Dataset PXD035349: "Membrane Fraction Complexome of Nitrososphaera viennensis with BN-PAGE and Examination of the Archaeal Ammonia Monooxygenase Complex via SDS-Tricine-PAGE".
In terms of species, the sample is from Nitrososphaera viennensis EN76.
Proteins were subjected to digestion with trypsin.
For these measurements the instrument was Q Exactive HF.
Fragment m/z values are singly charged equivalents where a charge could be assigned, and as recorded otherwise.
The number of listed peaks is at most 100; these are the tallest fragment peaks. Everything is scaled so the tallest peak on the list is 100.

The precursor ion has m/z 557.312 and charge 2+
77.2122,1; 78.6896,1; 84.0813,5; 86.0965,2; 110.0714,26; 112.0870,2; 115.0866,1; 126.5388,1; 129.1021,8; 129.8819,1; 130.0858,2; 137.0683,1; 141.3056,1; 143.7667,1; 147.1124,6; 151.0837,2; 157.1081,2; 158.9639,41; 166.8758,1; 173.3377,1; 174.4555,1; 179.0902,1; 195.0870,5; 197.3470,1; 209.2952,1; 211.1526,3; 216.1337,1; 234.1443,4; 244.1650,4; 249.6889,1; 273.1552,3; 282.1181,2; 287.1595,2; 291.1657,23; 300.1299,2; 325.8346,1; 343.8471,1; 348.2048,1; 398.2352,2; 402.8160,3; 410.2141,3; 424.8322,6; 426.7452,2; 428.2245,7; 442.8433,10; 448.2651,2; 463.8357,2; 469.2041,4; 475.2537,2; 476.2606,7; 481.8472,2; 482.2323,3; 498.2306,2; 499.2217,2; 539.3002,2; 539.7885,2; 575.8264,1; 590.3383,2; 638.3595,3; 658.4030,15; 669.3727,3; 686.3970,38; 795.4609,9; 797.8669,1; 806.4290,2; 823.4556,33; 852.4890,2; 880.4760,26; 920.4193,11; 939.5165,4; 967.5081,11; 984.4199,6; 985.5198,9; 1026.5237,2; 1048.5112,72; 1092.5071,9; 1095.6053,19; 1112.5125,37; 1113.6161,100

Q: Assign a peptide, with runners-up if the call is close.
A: RGVYPLHGSK
Match confidence: 99%
Competing matches: none

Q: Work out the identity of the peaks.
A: 1113.62 = precursor, 686.40 = b6, 823.46 = b7, 880.48 = b8, 110.07 = imm. H, 291.17 = y3, 658.40 = a6, 967.51 = b9, 795.46 = a7, 129.10 = y1-18, 428.22 = y4, 476.26 = b4, 147.11 = y1, 84.08 = imm. K-17, 234.14 = y2, 939.52 = a9, 669.37 = b6-17, 638.36 = y6, 410.21 = y4-18, 273.16 = y3-18, 475.25 = b9-18(2+), 287.16 = b5(2+), 448.27 = a4, 86.10 = imm. L/I, 130.09 = y1-17, 806.43 = b7-17, 282.12 = int. HGS, 112.09 = imm. R-17, 348.20 = int. PLH, 216.13 = y2-18